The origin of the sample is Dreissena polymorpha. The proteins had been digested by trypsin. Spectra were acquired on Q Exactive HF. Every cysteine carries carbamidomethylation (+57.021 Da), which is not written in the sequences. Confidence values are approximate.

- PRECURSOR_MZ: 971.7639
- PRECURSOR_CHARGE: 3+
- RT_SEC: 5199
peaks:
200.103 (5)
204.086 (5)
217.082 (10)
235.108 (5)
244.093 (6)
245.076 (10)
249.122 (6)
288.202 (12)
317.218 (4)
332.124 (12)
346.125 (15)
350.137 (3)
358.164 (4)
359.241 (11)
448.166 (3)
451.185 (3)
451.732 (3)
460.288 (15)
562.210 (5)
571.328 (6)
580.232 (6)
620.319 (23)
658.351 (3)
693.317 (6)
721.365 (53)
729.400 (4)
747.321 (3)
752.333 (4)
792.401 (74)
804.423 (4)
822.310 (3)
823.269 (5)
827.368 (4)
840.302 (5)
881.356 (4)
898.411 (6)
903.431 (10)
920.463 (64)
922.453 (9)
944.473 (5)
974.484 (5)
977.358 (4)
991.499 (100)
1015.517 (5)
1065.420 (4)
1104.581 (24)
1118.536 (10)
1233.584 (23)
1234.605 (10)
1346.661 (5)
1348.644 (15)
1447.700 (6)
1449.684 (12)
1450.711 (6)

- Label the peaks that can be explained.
  y2 at 288.202, y3 at 359.241, y4 at 460.288, y5 at 620.319, y6 at 721.365, y7 at 792.401, y8 at 920.463, y9 at 991.499, y10 at 1104.581, y12 at 1348.644, y13 at 1449.684, b5 at 448.166, b8 at 840.302, y8-NH3 at 903.431, y8-H2O^2+ at 451.732, y9-NH3 at 974.484, b3-H2O at 244.093, b8-NH3 at 823.269, b11-H2O at 1065.420, internal AQ at 200.103, internal TD at 217.082, internal YA at 235.108, internal DE at 245.076, internal FT at 249.122, internal TDE at 346.125, internal SFTD at 451.185

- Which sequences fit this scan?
  #1 SSSADDNYATAFSFTDEIAQATCTAIR | 99%

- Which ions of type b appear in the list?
  b5 and b8.

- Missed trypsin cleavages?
  No missed cleavages.

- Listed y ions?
  y2, y3, y4, y5, y6, y7, y8, y9, y10, y12 and y13.

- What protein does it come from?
  Uncharacterized protein (DPMN_105942, A0A9D4QJ72), residues 222 to 248; the same sequence is also encoded elsewhere (other genes: 1).